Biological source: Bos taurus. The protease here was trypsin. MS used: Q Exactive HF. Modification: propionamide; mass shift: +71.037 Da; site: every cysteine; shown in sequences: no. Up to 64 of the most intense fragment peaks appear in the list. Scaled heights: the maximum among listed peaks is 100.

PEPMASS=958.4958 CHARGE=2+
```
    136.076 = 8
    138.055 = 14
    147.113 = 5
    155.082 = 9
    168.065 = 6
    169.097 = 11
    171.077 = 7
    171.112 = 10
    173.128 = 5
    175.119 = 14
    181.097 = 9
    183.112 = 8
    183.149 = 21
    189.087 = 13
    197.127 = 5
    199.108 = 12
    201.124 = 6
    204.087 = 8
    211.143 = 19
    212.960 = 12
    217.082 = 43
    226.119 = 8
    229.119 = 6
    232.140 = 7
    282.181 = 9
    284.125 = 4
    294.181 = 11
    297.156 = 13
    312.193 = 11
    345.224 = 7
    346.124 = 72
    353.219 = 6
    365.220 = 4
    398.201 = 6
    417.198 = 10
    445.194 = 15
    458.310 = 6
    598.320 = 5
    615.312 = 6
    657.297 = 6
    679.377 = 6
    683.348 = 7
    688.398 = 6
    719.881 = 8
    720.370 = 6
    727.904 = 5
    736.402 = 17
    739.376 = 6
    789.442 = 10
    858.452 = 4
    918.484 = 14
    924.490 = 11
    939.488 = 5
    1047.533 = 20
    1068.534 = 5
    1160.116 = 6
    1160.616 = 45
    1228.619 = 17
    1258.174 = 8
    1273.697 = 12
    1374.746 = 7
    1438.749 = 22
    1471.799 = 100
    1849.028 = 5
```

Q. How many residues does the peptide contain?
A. Length: 17 residues.

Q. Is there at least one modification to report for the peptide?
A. No, nothing to report.

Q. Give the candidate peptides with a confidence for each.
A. SEEVPTILEETTELLGR (secure)

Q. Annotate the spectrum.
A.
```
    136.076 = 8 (?)
    138.055 = 14 (?)
    147.113 = 5 (?)
    155.082 = 9 (?)
    168.065 = 6 (?)
    169.097 = 11 (?)
    171.077 = 7 (?)
    171.112 = 10 (LG internal)
    173.128 = 5 (?)
    175.119 = 14 (y1)
    181.097 = 9 (PT-H2O internal)
    183.112 = 8 (?)
    183.149 = 21 (?)
    189.087 = 13 (a2)
    197.127 = 5 (VP internal)
    199.108 = 12 (PT internal)
    201.124 = 6 (EV-CO internal)
    204.087 = 8 (?)
    211.143 = 19 (?)
    212.960 = 12 (?)
    217.082 = 43 (b2)
    226.119 = 8 (?)
    229.119 = 6 (EV internal)
    232.140 = 7 (y2)
    282.181 = 9 (?)
    284.125 = 4 (?)
    294.181 = 11 (PTI-H2O internal)
    297.156 = 13 (?)
    312.193 = 11 (PTI internal)
    345.224 = 7 (y3)
    346.124 = 72 (b3)
    353.219 = 6 (?)
    365.220 = 4 (?)
    398.201 = 6 (?)
    417.198 = 10 (a4)
    445.194 = 15 (b4)
    458.310 = 6 (y4)
    598.320 = 5 (?)
    615.312 = 6 (?)
    657.297 = 6 (?)
    679.377 = 6 (?)
    683.348 = 7 (?)
    688.398 = 6 (y6)
    719.881 = 8 (?)
    720.370 = 6 (?)
    727.904 = 5 (?)
    736.402 = 17 (y13^2+)
    739.376 = 6 (?)
    789.442 = 10 (y7)
    858.452 = 4 (?)
    918.484 = 14 (y8)
    924.490 = 11 (?)
    939.488 = 5 (?)
    1047.533 = 20 (y9)
    1068.534 = 5 (?)
    1160.116 = 6 (?)
    1160.616 = 45 (y10)
    1228.619 = 17 (?)
    1258.174 = 8 (?)
    1273.697 = 12 (y11)
    1374.746 = 7 (y12)
    1438.749 = 22 (?)
    1471.799 = 100 (y13)
    1849.028 = 5 (?)
```

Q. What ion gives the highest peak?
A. Peak at m/z 1471.799, assigned y13: the last 13 residues (PTILEETTELLGR), charge 1+.

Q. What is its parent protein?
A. DIAPH1 protein (A0ABI0P1R2), residues 148 to 164.